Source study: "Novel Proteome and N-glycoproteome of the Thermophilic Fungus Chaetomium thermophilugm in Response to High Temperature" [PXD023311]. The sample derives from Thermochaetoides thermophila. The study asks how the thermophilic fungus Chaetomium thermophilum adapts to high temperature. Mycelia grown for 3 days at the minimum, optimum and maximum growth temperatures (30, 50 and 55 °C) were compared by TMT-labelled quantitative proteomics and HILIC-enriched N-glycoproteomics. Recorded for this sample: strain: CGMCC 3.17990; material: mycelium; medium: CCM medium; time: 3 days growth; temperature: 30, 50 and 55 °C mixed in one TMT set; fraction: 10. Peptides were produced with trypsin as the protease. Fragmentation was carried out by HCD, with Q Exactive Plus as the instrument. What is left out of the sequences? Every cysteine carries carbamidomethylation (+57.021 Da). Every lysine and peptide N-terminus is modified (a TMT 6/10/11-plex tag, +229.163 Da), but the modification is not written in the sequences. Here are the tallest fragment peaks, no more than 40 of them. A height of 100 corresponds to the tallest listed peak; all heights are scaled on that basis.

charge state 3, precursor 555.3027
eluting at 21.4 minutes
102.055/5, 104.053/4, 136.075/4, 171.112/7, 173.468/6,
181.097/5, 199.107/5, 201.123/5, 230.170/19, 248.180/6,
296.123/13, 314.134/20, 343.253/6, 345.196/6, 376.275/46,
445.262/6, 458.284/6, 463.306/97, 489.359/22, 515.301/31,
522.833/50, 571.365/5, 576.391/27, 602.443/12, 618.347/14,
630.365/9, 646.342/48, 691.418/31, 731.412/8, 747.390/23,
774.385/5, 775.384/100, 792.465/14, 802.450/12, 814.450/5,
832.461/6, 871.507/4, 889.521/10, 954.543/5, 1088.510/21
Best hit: DLGMEPTDISK
Estimated probability: 99%
Runners-up: none
Modifications: only the fixed ones
Precursor error: -2.5 ppm
Share of listed intensity explained: 78%
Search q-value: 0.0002
Source protein: NADH dehydrogenase (Ubiquinone)-like protein (CTHT_0048740, G0SB35)
Observed mass: 1662.886 Da
Marked peaks: 102.06 [imm. E] | 104.05 [imm. M] | 171.11 [internal LG] | 181.10 [internal PT-H2O] | 199.11 [internal PT] | 201.12 [internal IS] | 230.17 [intact tag] | 296.12 [internal PTD-H2O] | 314.13 [internal PTD] | 345.20 [b1] | 376.28 [y1] | 445.26 [y6(2+)] | 458.28 [b2] | 463.31 [y2] | 515.30 [b3] | 576.39 [y3] | 618.35 [a4] | 646.34 [b4] | 691.42 [y4] | 747.39 [a5] | 775.38 [b5] | 792.47 [y5] | 871.51 [y6-H2O] | 889.52 [y6] | 1088.51 [b8]